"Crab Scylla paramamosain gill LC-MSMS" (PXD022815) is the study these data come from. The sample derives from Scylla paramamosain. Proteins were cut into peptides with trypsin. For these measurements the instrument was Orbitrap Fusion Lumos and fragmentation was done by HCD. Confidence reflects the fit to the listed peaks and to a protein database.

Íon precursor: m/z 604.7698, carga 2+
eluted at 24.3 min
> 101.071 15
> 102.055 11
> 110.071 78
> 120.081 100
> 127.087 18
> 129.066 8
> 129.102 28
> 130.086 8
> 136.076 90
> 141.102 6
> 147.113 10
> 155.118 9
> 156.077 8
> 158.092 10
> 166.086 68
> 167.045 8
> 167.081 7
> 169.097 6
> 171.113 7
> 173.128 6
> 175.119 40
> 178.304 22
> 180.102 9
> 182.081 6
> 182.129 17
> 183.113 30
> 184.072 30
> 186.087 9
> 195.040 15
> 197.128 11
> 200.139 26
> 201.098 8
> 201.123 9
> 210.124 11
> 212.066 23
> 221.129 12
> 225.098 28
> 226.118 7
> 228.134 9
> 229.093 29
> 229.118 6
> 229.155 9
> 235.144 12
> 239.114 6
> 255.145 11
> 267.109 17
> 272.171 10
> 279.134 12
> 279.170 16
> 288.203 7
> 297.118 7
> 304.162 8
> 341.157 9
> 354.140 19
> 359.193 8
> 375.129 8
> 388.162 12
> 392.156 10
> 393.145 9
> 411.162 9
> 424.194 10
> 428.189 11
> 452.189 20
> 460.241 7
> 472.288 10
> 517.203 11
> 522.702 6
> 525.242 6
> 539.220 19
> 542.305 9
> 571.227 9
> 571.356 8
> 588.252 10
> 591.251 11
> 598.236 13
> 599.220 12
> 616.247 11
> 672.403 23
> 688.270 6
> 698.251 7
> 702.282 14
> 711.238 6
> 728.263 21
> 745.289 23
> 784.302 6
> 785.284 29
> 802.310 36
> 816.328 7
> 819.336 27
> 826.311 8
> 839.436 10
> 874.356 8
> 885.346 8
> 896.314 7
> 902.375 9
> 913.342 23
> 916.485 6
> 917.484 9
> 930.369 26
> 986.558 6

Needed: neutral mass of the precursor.
1207.525 Da [(m/z − 1.00728) × 2].

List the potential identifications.
NNYSHEGQLF [99%]

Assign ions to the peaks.
m/z 166.086: y1
m/z 279.170: y2
m/z 229.093: b2
m/z 392.156: b3
m/z 616.247: b5
m/z 745.289: b6
m/z 802.310: b7
m/z 930.369: b8
m/z 212.066: b2-NH3
m/z 375.129: b3-NH3
m/z 598.236: b5-H2O
m/z 599.220: b5-NH3
m/z 728.263: b6-NH3
m/z 784.302: b7-H2O
m/z 785.284: b7-NH3
m/z 393.145: b7-NH3++
m/z 913.342: b8-NH3
m/z 201.098: a2
m/z 588.252: a5
m/z 902.375: a8
m/z 158.092: int. GQ-CO
m/z 186.087: int. GQ
m/z 225.098: int. SH
m/z 239.114: int. HE-CO
m/z 267.109: int. HE
m/z 354.140: int. SHE
m/z 388.162: int. YSH
m/z 411.162: int. SHEG
m/z 452.189: int. HEGQ
m/z 517.203: int. YSHE
m/z 101.071: immonium Q
m/z 102.055: immonium E
m/z 110.071: immonium H
m/z 120.081: immonium F
m/z 136.076: immonium Y

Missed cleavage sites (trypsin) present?
Missed sites: 0.

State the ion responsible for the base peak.
The peak at m/z 120.081 is assigned to immonium F, which represents the immonium ion of phenylalanine.

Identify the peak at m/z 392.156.
Identity of m/z 392.156: b3 - the first 3 residues (NNY), charge 1+.

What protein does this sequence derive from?
Discoidal lipoprotein and beta-glucan binding protein (A0A7T1ND56), residues 1915 to 1924; number of other genes with the same peptide: 1.